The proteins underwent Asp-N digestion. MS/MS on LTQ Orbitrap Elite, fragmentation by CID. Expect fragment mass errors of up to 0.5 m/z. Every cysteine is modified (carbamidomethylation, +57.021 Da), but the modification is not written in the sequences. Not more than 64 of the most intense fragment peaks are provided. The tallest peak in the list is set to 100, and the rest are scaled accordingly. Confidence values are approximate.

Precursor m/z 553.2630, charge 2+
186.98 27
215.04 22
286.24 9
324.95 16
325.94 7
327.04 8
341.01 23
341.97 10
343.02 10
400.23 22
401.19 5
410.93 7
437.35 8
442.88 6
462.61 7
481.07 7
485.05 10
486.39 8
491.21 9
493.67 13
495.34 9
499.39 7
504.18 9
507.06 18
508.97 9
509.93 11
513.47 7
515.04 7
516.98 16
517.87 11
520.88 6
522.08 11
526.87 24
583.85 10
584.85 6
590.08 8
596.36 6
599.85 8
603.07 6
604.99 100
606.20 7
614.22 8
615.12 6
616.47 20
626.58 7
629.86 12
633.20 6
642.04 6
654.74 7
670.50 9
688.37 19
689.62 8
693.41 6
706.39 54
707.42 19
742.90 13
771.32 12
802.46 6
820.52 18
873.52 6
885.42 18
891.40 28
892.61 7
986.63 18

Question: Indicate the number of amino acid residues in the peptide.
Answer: 10 amino acid residues.

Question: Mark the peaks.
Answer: 481.07 is y4, 706.39 is y6, 820.52 is y7, 410.93 is y7++, 891.40 is y8, 215.04 is b2, 286.24 is b3, 400.23 is b4, 885.42 is b8, 986.63 is b9, 688.37 is y6-H2O, 802.46 is y7-H2O, 873.52 is y8-H2O, 186.98 is a2, 401.19 is b4 isotope, 707.42 is y6 isotope

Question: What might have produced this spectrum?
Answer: DVANPKMETT
Conf.: 99%

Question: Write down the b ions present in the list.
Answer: b2, b3, b4, b8 and b9.